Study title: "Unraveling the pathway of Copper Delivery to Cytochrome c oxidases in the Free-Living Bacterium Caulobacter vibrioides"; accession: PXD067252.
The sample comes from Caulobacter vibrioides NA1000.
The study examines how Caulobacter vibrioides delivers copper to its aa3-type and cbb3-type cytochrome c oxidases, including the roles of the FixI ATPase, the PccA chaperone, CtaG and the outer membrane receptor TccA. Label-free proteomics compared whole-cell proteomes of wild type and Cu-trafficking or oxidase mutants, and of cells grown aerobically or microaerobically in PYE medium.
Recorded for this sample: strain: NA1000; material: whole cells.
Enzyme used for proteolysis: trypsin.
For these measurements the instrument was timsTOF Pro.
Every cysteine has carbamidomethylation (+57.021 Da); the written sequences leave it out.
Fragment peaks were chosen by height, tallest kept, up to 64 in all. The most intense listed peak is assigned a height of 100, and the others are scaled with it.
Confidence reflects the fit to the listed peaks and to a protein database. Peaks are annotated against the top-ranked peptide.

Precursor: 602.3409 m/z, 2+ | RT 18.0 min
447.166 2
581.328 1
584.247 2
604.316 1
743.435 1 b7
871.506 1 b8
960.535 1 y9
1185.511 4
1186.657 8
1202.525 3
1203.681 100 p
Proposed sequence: RSVTTVVQASR
Estimated confidence: strong, 90%
Modifications: none
Elemental formula: C49H90N18O17
Monoisotopic mass: 1202.6731 Da
Error: -4.9 ppm
Bonds covered: 3 of 10
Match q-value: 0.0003
Protein's organism: Caulobacter vibrioides
Neutral mass: 1202.667 Da
Order not shown by the fragments: R1-S2, V3-V7, A9-R11